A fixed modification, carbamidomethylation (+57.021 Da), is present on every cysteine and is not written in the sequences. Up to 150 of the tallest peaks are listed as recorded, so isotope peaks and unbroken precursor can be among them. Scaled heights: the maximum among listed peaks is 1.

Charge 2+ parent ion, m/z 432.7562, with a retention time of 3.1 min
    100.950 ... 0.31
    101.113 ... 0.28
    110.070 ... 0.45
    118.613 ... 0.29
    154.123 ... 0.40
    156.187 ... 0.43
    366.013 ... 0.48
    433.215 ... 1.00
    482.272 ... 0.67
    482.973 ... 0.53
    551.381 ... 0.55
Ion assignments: 482.27 -> b4, 110.07 -> H immonium
Proposed sequence: RDPLHVK (confidence 60%) or none of these (confidence 40%)
Observed mass: 863.498 Da

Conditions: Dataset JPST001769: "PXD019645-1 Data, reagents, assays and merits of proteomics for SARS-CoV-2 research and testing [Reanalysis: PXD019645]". The protease here was trypsin. Recorded on Orbitrap Fusion Lumos.